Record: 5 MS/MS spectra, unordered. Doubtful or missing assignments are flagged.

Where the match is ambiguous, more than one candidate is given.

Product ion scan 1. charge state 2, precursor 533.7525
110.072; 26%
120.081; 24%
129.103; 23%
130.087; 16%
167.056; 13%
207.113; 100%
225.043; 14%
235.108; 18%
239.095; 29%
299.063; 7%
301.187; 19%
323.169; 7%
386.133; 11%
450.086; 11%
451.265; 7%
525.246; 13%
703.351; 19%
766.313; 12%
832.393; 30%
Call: SFEHDKPGK and a sodium ion in place of a proton (+21.982 Da), position not fixed by the fragments
Certainty: 40%
Matched peaks:
a2: 207.11
y7: 832.39
imm(H): 110.07
imm(F): 120.08
y1-H2O: 129.10
y6: 703.35
y3: 301.19
b2: 235.11
y1-NH3: 130.09
b6: 766.31

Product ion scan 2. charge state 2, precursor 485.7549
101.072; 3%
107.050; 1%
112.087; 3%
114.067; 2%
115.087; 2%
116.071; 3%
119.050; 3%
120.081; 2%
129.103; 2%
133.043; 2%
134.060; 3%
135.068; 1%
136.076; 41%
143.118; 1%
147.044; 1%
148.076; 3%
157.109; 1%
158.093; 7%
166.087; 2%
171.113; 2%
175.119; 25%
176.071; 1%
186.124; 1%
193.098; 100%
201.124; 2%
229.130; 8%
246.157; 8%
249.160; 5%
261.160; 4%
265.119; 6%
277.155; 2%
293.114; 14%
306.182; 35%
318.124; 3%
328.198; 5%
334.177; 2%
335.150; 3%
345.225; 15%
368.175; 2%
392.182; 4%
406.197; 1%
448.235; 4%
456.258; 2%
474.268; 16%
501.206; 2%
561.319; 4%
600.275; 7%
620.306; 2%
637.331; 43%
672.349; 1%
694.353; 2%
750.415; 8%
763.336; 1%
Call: unidentified

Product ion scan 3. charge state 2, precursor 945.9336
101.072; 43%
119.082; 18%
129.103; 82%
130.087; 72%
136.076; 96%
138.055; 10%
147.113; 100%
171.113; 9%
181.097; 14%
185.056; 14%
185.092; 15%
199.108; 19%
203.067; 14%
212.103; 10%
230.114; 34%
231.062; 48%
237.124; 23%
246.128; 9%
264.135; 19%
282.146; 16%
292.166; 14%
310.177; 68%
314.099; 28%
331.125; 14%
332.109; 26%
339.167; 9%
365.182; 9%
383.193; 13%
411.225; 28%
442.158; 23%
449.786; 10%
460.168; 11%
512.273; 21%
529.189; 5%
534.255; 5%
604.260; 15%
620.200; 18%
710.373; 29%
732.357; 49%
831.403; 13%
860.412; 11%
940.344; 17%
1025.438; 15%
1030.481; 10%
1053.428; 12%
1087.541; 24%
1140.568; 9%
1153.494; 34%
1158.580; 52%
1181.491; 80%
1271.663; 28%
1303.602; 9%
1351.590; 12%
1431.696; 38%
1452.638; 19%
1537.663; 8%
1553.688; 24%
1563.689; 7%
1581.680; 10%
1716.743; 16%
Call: not identified

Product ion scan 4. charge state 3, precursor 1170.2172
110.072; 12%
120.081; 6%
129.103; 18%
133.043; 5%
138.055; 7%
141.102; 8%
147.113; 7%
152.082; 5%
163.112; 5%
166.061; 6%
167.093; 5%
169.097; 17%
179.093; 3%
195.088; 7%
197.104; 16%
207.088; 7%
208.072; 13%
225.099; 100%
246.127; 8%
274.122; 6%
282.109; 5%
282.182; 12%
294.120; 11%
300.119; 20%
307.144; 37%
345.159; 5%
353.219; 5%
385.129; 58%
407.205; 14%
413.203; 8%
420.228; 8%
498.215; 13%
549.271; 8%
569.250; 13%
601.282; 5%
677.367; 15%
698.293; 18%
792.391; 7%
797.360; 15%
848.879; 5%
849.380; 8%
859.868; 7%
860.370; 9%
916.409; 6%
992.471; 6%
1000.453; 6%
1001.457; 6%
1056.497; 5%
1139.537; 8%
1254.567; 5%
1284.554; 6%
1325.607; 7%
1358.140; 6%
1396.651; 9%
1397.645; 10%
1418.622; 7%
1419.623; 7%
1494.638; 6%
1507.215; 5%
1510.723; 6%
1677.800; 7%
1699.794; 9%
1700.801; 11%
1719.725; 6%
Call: SHC[+57.0215]IAEVKEDDLPSDLPALAADFAEDKEIC[+57.0215]K + a sodium ion in place of a proton (+21.982 Da) (site open)
Certainty: 90%
Matched peaks:
b2: 225.10
b3: 385.13
y2: 307.14
b6: 698.29
y1-H2O: 129.10
PA internal: 169.10
a2: 197.10
b7: 797.36
y5: 677.37
b4: 498.22
b5: 569.25
LPA internal: 282.18
imm(H): 110.07
b12: 1397.65
y12: 1396.65
b15++ M+1: 860.37
y4: 549.27
y3: 420.23
PA-CO internal: 141.10
C[+57.0215]I-CO internal: 246.13
DLPS internal: 413.20
y9: 1139.54
b15++: 859.87
y11: 1325.61
y15: 1677.80
y6: 792.39
b2-H2O: 207.09
y1: 147.11
C[+57.0215]I internal: 274.12
b18++: 1000.45
imm(F): 120.08
b16++: 916.41
b11: 1284.55
y8: 992.47
y10: 1254.57
PALA internal: 353.22
y19++: 1056.50
C[+57.0215]IA internal: 345.16
imm(C(cam)): 133.04

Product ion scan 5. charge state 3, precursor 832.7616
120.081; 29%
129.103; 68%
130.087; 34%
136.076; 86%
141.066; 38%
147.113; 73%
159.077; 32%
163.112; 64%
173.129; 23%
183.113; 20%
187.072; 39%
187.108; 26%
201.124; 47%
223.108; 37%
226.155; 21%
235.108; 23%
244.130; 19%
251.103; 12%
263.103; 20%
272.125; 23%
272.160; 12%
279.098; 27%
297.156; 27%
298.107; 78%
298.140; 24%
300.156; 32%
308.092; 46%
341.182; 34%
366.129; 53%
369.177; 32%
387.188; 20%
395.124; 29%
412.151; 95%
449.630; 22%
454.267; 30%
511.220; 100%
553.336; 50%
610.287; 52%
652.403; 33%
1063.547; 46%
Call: ADLSYDVGVSALEIPKDIVVNC[+47.9847]K
Certainty: 40%
Matched peaks:
y4: 511.22
y3: 412.15
imm(Y): 136.08
y2: 298.11
y1: 147.11
y1-H2O: 129.10
SYD internal: 366.13
y5: 610.29
PKDIV internal: 553.34
LS internal: 201.12
y9: 1063.55
b2: 187.07
SY-CO internal: 223.11
y1-NH3: 130.09
PKD internal: 341.18
PKDIVV internal: 652.40
b4-H2O: 369.18
b3: 300.16
a2: 159.08
IPKD internal: 454.27
y3-NH3: 395.12
YD internal: 279.10
VS internal: 187.11
LS-CO internal: 173.13
DVG internal: 272.13
PK internal: 226.16
b4: 387.19
LS-H2O internal: 183.11
KD internal: 244.13
SY internal: 251.10
a3: 272.16

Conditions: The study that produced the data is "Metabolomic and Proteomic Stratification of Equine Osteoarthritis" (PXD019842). Sample species: Equus caballus. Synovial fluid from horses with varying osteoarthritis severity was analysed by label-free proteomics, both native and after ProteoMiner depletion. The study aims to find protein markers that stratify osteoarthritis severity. Digestion was done with trypsin. MS/MS acquired on Q Exactive.